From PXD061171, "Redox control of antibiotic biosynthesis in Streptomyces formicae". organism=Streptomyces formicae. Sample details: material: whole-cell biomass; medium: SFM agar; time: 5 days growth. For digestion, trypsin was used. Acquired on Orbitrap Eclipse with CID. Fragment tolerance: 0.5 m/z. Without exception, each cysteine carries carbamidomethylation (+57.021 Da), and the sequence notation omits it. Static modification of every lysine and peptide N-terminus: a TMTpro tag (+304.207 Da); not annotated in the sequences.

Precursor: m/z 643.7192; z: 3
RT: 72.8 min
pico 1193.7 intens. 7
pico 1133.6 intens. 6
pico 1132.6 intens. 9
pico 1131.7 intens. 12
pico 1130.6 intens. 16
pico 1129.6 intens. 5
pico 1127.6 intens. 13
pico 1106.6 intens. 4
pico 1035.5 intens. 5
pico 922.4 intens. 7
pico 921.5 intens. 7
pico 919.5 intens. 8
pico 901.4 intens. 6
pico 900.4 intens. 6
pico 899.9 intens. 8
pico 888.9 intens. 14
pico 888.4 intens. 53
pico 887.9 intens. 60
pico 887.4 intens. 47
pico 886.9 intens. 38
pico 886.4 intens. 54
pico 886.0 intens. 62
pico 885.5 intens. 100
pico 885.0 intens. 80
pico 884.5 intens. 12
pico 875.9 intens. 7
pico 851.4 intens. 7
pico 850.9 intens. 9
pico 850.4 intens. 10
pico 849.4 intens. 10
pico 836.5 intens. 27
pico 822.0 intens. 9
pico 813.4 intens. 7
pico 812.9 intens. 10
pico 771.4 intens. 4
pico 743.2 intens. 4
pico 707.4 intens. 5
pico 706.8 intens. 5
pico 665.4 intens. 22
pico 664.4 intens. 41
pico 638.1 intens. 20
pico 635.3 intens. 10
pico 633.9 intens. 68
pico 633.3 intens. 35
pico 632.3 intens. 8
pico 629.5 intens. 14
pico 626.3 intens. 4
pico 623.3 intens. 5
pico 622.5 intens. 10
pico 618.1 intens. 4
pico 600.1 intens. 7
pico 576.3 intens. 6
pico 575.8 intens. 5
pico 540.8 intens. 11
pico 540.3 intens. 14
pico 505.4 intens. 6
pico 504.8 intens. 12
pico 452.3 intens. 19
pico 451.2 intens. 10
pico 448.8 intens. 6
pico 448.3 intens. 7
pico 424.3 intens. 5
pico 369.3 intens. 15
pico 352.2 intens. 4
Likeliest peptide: KGTLAADFAGTLR (99%)
PTMs: only the fixed ones; Share of listed intensity explained: 17%; Protein: Htaa domain-containing protein (KY5_2269c, A0A291Q726); Protein positions: 296-308; Taxon: Streptomyces formicae; Neutral mass: 1928.136 Da
Annotated peaks:
- b1++, 369.3
- b3++, 448.3
- y9-H2O++, 452.3
- b4++, 504.8
- b5++, 540.3
- b6++, 575.8
- b7++, 633.3
- y6, 664.4
- y6 13C, 665.4
- b11++, 822.0
- y8, 850.4
- y9, 921.5